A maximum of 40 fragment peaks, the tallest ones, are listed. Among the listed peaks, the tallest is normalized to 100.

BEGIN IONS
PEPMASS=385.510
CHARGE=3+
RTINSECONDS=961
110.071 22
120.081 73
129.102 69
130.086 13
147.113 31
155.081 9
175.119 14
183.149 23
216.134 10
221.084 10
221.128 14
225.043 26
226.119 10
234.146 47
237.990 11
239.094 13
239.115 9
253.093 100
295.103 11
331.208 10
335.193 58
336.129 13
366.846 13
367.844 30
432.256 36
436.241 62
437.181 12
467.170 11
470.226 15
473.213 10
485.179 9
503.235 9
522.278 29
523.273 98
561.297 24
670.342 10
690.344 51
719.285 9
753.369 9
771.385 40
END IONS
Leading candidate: MDHTFSTTSK [99%]
Mods: none | Chemical formula: C48H75N13O18S | Calculated monoisotopic mass: 1153.5074 Da | Protein match: Reticulon-1 (RTN1, Q16799) | Location: 89-98 | Measured neutral mass: 1153.508 Da
Annotation: 147.11 y1; 234.15 y2; 335.19 y3; 436.24 y4; 523.27 y5; 670.34 y6; 771.39 y7; 485.18 b4; 719.29 b6; 129.10 y1-H2O; 130.09 y1-NH3; 216.13 y2-H2O; 753.37 y7-H2O; 503.24 y9-H2O++; 467.17 b4-H2O; 239.12 int(HT); 253.09 int(DH); 473.21 int(HTFS); 110.07 imm H; 120.08 imm F

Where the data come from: The material is from Homo sapiens. Acquired with HCD fragmentation.